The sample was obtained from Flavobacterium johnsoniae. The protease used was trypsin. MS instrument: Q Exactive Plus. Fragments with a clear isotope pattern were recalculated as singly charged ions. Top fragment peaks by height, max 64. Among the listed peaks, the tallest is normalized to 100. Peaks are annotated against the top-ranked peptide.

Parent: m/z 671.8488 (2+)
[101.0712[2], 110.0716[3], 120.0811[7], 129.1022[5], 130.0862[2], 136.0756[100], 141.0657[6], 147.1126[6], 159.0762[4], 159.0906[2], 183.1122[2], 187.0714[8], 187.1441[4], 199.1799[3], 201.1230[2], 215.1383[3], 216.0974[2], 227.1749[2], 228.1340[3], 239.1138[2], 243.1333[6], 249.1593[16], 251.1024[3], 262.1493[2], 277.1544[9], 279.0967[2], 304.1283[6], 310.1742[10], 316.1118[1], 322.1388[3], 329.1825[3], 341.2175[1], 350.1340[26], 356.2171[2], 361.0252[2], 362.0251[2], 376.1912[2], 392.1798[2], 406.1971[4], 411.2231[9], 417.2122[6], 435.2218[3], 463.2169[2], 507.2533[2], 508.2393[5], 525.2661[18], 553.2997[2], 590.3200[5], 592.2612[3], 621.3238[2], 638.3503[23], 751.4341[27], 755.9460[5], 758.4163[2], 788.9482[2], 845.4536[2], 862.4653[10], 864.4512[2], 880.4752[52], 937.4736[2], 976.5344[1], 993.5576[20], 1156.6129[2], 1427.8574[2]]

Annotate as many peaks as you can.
{"y1": 147.1126, "y2": 310.1742, "y3": 411.2231, "y4": 525.2661, "y5": 638.3503, "y6": 751.4341, "y7": 880.4752, "y8": 993.5576, "y9": 1156.6129, "b2": 187.0714, "b3": 350.1340, "b4": 463.2169, "b5": 592.2612, "y1-H2O": 129.1022, "y1-NH3": 130.0862, "y4-H2O": 507.2533, "y4-NH3": 508.2393, "y5-NH3": 621.3238, "y7-H2O": 862.4653, "y8-NH3": 976.5344, "a2": 159.0762, "a3": 322.1388, "a4": 435.2218, "internal IL-CO": 199.1799, "internal LE-CO": 215.1383, "internal NT": 216.0974, "internal IL": 227.1749, "internal LN": 228.1340, "internal LE": 243.1333, "internal YL-CO": 249.1593, "internal DY-CO": 251.1024, "internal YL": 277.1544, "internal DY": 279.0967, "internal LNT": 329.1825, "internal ILN": 341.2175, "internal LEI": 356.2171, "internal DYL": 392.1798, "internal YLE": 406.1971, "imm Y": 136.0756}

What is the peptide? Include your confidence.
  ADYLEILNTYK (confidence 99%)

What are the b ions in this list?
b2, b3, b4 and b5.

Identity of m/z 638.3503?
m/z 638.3503 = y5; the last 5 residues (LNTYK), charge 1+.